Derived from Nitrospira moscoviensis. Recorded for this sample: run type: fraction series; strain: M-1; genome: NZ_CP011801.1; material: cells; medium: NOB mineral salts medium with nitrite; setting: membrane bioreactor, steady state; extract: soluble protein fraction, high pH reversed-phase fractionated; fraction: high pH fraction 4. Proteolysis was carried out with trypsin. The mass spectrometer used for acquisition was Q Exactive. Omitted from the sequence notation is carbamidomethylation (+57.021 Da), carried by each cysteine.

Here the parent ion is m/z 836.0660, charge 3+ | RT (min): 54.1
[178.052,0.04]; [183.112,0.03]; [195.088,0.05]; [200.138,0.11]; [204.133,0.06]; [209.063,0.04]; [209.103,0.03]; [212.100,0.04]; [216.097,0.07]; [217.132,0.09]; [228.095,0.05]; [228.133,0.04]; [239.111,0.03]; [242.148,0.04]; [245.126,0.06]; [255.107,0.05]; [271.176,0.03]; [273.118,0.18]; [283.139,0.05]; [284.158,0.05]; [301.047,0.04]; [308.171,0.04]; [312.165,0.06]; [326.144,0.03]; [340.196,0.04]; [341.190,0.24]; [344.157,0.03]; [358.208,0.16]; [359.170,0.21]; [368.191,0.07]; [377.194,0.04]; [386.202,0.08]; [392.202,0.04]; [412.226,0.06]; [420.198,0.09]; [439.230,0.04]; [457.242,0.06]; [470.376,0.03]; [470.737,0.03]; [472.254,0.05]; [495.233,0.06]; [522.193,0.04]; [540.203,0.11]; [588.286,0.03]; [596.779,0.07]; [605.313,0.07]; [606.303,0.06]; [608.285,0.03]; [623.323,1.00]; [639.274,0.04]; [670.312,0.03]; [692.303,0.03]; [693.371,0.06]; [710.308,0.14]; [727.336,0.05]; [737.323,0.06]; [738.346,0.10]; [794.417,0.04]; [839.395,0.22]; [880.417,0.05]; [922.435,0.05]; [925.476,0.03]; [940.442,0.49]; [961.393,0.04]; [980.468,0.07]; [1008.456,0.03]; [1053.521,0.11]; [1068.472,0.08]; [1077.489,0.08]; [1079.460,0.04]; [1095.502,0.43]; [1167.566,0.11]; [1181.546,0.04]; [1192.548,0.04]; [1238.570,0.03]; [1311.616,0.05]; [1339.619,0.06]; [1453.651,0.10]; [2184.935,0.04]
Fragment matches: y2 = 204.133, y3 = 341.190, y4 = 412.226, y6 = 623.323, y6 2+ = 312.165, y7 = 738.346, y8 = 839.395, y8 2+ = 420.198, y9 = 940.442, y10 = 1053.521, y11 = 1167.566, b3 = 216.097, b4 = 273.118, b5 = 386.202, b6 = 457.242, b8 = 693.371, b9 = 794.417, b11 = 980.468, b12 = 1095.502, b13 = 1192.548, b13 2+ = 596.779, b14 = 1339.619, b14 2+ = 670.312, b15 = 1453.651, b15 2+ = 727.336, y6-NH3 = 606.303, y9-H2O = 922.435, b4-H2O = 255.107, b5-H2O = 368.191, b6-H2O = 439.230, b12-H2O = 1077.489, a5 = 358.208, a14 = 1311.616, int HG = 195.088, int NI-CO = 200.138, int AH = 209.103, int PN = 212.100, int PF-CO = 217.132, int NI = 228.133, int HT = 239.111, int AGL = 242.148, int PF = 245.126, int PNA = 283.139, int AVH = 308.171, int PFN = 359.170, int PFNI = 472.254
Plausible peptides:
1) SGAGLAVHTGEDPFNITTDPNAHGK, 50%
2) SGAGIAVHTGEDPFNITTDPNAHGK, 50%
These differ only by I and L, which have the same mass.